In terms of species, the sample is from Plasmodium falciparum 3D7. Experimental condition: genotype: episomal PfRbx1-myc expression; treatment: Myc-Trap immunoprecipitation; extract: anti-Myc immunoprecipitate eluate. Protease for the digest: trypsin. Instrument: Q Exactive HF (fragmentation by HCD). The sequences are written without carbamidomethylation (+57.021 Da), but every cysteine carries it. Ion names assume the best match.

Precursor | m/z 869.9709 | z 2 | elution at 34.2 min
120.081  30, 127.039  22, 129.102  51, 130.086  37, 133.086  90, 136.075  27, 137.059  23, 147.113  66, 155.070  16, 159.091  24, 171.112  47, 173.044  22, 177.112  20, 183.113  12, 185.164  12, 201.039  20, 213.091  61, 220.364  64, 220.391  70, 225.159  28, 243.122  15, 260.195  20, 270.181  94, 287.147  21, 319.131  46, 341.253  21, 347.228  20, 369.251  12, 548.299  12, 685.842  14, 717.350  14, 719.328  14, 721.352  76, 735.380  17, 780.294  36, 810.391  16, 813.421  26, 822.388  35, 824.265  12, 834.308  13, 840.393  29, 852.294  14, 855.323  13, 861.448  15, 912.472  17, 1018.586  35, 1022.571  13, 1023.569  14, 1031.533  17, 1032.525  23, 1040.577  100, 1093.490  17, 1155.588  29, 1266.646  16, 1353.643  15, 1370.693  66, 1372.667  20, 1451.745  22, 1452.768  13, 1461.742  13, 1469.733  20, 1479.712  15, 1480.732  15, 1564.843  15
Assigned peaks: 120.081 (immonium F), 129.102 (y1-18), 130.086 (y1-17), 147.113 (y1), 171.112 (b2), 260.195 (y2), 270.181 (b3), 341.253 (a4), 347.228 (y3), 369.251 (b4), 548.299 (y5), 685.842 (y12^2), 721.352 (b7), 735.380 (y13^2), 813.421 (y15^2), 861.448 (p-17^2), 1018.586 (y9), 1155.588 (y10), 1266.646 (y11-17), 1353.643 (y12-17), 1370.693 (y12), 1451.745 (y13-18), 1461.742 (b14-18), 1469.733 (y13), 1479.712 (b14)
Sequence: IGVVSQDPLLFSNSIK with a sodium ion in place of a proton (+21.982 Da) (unlocalised) (90%)
Protein match: Multidrug resistance protein 1 (PF3D7_0523000, Q7K6A5)
Taxon: Plasmodium falciparum
Observed mass: 1737.927 Da